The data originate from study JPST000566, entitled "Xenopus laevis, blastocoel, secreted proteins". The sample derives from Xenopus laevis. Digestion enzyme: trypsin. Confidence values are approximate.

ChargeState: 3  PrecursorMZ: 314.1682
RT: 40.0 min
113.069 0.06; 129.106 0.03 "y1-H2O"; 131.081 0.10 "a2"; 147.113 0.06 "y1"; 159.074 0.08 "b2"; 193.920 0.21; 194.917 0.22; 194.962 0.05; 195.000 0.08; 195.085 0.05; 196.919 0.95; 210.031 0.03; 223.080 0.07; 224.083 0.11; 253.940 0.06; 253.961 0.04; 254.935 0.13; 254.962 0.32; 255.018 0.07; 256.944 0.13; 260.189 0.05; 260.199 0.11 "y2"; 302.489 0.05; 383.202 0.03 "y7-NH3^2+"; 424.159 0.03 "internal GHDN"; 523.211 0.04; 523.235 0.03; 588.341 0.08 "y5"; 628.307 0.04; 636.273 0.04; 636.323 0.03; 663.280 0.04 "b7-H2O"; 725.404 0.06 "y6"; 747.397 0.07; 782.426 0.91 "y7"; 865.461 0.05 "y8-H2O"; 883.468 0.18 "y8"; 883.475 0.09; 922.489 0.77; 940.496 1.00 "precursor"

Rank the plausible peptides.
GTGHDNVLK
Reliability: high, 99%

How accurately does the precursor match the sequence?
The expected m/z is 314.1664, making the error +5.7 ppm.